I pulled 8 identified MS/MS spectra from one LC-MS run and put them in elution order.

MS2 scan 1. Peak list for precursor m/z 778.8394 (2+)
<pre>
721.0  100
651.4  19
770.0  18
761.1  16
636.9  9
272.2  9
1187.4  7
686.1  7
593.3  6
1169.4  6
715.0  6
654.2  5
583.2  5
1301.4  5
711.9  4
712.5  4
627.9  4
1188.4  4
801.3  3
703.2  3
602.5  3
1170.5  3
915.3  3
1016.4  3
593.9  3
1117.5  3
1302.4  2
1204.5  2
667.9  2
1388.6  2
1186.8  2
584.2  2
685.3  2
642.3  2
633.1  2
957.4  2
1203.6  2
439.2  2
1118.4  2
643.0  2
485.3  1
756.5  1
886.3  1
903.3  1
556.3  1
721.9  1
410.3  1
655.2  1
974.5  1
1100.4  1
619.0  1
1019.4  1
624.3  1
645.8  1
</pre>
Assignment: APSPSTTNFAGSS[Phospho]PR [very high, 98%]
Matched intensity: 32% | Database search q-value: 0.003
Fragment assignments: 272.2: y2+, 439.2: y3+, 485.3: y5-H3PO4+, 556.3: y6-H3PO4+, 583.2: y5+, 584.2: y5+ 13C, 624.3: b7-H2O+, 642.3: b7+, 651.4: y12++, 654.2: y6+, 655.2: y6+ 13C, 703.2: y7-H3PO4+, 770.0: p-H2O++, 801.3: y7+, 915.3: y8+, 1016.4: y9+, 1019.4: y10-H3PO4+, 1117.5: y10+, 1203.6: y12-H3PO4+, 1204.5: y11+, 1301.4: y12+, 1302.4: y12+ 13C, 1388.6: y13+

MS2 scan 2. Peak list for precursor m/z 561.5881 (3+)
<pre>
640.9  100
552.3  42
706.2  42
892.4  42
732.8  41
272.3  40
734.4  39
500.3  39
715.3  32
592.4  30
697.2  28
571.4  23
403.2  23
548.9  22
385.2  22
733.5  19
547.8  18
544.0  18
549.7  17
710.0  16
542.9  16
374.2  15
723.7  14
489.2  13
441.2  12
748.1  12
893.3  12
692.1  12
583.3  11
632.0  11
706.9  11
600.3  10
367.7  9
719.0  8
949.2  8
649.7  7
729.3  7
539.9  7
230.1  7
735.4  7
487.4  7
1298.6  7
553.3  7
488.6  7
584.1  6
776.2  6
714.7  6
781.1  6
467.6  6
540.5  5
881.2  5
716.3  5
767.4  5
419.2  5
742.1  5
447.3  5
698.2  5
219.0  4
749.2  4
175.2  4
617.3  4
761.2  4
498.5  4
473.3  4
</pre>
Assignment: MSPSPSQSM[Oxidation]YADIPR [very high, 99%]
Matched intensity: 57% | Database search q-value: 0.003
Fragment assignments: 175.2: y1+, 219.0: b2+, 272.3: y2+, 367.7: y6++, 385.2: b4-H2O+ or y3+, 403.2: b4+, 441.2: y7++, 500.3: y4+ or b5+, 539.9: y9-H2O++, 547.8: b10-H2O++, 548.9: y9++, 571.4: y5+, 583.3: b11-H2O++ or y10-H2O++, 592.4: y10++ or b11++, 632.0: y11-H2O++, 640.9: y11++, 649.7: b12++, 706.2: b13++, 715.3: b7+, 716.3: b7+ 13C, 732.8: y13++, 734.4: y6+, 735.4: y6+ 13C, 767.4: y14-H2O++, 1298.6: b12+

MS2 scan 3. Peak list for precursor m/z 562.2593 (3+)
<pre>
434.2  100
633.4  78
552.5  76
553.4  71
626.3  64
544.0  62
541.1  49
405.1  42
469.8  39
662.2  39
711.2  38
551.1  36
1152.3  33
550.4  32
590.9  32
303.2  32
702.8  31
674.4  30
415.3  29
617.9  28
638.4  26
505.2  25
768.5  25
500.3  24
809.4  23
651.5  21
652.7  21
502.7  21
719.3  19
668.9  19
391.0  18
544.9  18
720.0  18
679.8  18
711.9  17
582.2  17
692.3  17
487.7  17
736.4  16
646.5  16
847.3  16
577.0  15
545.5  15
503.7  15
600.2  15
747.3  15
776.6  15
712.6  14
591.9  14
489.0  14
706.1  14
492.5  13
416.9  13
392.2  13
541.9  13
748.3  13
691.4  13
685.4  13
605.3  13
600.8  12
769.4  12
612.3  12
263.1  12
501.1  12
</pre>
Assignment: YVELQNEM[Oxidation]EVMQR [very high, 99%]
Matched intensity: 32% | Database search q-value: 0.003
Fragment assignments: 263.1: b2+, 303.2: y2+, 405.1: y6++, 434.2: y3+, 469.8: y7++, 505.2: b4+, 577.0: b9++, 590.9: y9++, 605.3: a5+, 626.3: b10++, 633.4: b5+, 638.4: y10-H2O++, 662.2: y5+, 809.4: y6+

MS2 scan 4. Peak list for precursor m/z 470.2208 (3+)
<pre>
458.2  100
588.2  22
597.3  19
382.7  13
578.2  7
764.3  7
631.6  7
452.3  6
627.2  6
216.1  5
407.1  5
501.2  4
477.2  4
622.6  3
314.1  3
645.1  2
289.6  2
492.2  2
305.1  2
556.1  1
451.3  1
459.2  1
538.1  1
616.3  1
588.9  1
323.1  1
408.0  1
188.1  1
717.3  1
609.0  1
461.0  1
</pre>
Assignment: NTPSSSAWTSGWK [high, 90%]
Matched intensity: 89% | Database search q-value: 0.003
Fragment assignments: 216.1: b2+, 314.1: b7-H2O++, 382.7: y6++, 407.1: b8-H2O++, 458.2: b9-H2O++, 477.2: y4+, 501.2: b10-H2O++, 578.2: y5+, 588.2: y11-H2O++, 597.3: y11++, 622.6: b12-H2O++, 627.2: b7-H2O+, 631.6: b12++, 645.1: b7+, 764.3: y6+

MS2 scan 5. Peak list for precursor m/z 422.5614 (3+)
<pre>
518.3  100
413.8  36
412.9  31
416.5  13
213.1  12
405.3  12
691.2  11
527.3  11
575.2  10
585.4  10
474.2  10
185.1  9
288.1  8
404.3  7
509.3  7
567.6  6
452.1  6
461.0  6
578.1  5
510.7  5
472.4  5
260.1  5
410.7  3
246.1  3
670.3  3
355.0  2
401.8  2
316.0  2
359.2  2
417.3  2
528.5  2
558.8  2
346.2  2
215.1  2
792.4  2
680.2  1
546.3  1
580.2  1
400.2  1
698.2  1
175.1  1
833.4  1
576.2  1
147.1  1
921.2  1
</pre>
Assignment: LVDSYLTEVAR [very high, 99%]
Matched intensity: 57% | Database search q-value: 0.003
Fragment assignments: 185.1: a2+, 213.1: b2+, 246.1: y2+, 288.1: y5++, 416.5: p-H2O+++, 452.1: b8-H2O++, 474.2: y4+, 510.7: b9++, 518.3: y9-H2O++, 527.3: y9++, 575.2: y5+, 576.2: y5+ 13C, 578.1: b5+, 670.3: y6-H2O+, 691.2: b6+, 792.4: b7+

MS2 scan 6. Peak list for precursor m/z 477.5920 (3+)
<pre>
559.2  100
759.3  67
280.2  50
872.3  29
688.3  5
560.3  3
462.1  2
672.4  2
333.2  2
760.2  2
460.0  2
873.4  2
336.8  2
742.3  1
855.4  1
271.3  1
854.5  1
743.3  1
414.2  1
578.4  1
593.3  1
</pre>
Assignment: FQVLAEALPESAR [very high, 99%]
Matched intensity: 94% | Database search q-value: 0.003
Fragment assignments: 280.2: y5++ or b5++, 462.1: y4+, 559.2: y5+ or b5+, 672.4: y6+, 688.3: b6+, 759.3: b7+, 760.2: b7+ 13C, 872.3: y8+, 873.4: y8+ 13C

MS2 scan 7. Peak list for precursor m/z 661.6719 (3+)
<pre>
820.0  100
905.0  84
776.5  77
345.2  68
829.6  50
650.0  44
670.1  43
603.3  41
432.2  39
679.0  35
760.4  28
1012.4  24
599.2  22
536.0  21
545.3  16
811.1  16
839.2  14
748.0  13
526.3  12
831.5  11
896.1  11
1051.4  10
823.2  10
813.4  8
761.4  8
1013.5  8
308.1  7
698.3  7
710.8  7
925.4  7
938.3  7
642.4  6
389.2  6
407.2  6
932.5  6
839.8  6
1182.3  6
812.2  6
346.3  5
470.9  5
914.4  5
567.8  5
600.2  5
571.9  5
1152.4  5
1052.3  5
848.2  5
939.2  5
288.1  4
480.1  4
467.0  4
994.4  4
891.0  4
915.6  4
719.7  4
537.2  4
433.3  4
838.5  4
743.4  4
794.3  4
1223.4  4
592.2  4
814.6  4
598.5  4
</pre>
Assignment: FC[Carbamidomethyl]YGVPVDLTATNISGLR [very high, 99%]
Matched intensity: 72% | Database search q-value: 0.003
Fragment assignments: 288.1: y2+, 308.1: b2+, 345.2: y3+, 432.2: y4+, 433.3: y4+ 13C, 526.3: b9++, 545.3: y5+, 599.2: a5+, 603.3: b11-H2O++, 642.4: y6-NH3+, 679.0: y13++, 710.8: b13-H2O++, 743.4: y7-NH3+, 748.0: y15-H2O++, 760.4: y7+, 761.4: y7+ 13C, 776.5: b14++, 811.1: b15-H2O++, 813.4: y8-H2O+, 814.6: y8-H2O+ 13C, 820.0: b15++, 829.6: y16-H2O++, 831.5: y8+, 838.5: y16++, 896.1: b17-H2O++, 905.0: b17++, 914.4: y9-H2O+, 932.5: y9+, 938.3: b8+, 939.2: b8+ 13C, 1051.4: b9+, 1052.3: b9+ 13C

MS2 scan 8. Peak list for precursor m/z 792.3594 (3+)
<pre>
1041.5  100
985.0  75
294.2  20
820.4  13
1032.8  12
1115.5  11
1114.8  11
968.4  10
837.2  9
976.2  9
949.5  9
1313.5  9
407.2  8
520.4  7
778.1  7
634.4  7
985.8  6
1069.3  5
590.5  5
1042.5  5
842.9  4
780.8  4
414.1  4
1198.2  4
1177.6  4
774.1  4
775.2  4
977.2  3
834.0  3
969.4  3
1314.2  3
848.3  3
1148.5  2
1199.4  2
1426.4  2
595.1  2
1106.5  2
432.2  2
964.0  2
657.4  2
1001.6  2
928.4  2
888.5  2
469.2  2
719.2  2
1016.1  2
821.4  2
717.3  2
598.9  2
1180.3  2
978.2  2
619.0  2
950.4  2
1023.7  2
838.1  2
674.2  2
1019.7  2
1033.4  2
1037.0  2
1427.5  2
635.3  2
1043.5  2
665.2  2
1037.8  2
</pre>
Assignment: C[Carbamidomethyl]AAEYLEMTEDLEEGNLIFK [very high, 99%]
Matched intensity: 76% | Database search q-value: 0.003
Fragment assignments: 294.2: y2+, 407.2: y3+, 414.1: b4-H2O+, 432.2: b4+, 520.4: y4+, 595.1: b5+, 634.4: y5+, 635.3: y5+ 13C, 657.4: b11++, 820.4: y7+, 821.4: y7+ 13C, 837.2: b7+, 838.1: b7+ 13C, 842.9: b14++, 928.4: b16++, 949.5: y8+, 968.4: b8+, 969.4: b8+ 13C, 976.2: b17-H2O++, 985.0: b17++, 1032.8: b18-H2O++ or b18-NH3++, 1041.5: b18++, 1069.3: b9+, 1115.5: b19++, 1177.6: y10+, 1313.5: b11+

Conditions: Species: Arabidopsis thaliana. The study maps in vivo phosphorylation sites of the phototropism signalling protein NPH3 in Arabidopsis. YFP-tagged NPH3 was immunoprecipitated from transgenic plants, apparently kept in darkness or exposed to blue light, and analysed by LC-MS/MS. Sample conditions: genotype: transgenic YFP-NPH3; extract: GFP-Trap immunoprecipitate. Peptides were generated by digestion with trypsin. The fragmentation method was CID, and the measurements were made on LTQ Orbitrap. Fragment tolerance: 0.5 m/z.